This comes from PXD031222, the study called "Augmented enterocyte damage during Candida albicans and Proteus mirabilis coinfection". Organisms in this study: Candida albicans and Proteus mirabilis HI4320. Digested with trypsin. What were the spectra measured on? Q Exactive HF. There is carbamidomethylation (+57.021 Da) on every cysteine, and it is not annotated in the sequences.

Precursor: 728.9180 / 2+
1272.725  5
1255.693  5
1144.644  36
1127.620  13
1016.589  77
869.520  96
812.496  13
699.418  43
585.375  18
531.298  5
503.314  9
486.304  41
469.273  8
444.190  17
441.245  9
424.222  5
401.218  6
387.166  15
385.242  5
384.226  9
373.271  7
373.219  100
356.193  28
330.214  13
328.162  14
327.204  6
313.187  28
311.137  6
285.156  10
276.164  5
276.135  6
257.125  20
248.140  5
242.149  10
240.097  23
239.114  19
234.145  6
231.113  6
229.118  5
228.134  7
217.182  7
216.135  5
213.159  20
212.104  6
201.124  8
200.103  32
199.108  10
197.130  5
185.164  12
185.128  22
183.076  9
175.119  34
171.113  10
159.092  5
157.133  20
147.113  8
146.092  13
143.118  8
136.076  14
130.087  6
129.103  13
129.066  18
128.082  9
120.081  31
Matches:
#1 IAQQFGLNVLPTR 99%
PTMs: none
Elemental formula: C66H109N19O18
Theoretical neutral mass: 1455.8198 Da
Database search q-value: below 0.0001
Protein: NAD(P)/FAD-dependent oxidoreductase (PMI3012, B4F022)
Residues: 176-188
Organism: Proteus mirabilis
Measured neutral mass: 1455.821 Da
Ions assigned: 120.081 [imm F] | 143.118 [internal-GL-CO] | 157.133 [a2] | 171.113 [internal-GL] | 175.119 [y1] | 185.128 [b2] | 185.164 [internal-VL-CO] | 199.108 [internal-PT] | 200.103 [internal-AQ] | 213.159 [internal-VL] | 228.134 [internal-LN] | 248.140 [internal-QF-CO] | 257.125 [internal-QQ] | 276.135 [internal-QF] | 276.164 [y2] | 285.156 [internal-GLN] | 313.187 [b3] | 327.204 [internal-LNV] | 328.162 [internal-AQQ] | 356.193 [y3-NH3] | 373.219 [y3] | 384.226 [internal-GLNV] | 424.222 [b4-NH3] | 441.245 [b4] | 469.273 [y4-NH3] | 486.304 [y4] | 585.375 [y5] | 699.418 [y6] | 812.496 [y7] | 869.520 [y8] | 1016.589 [y9] | 1127.620 [y10-NH3] | 1144.644 [y10]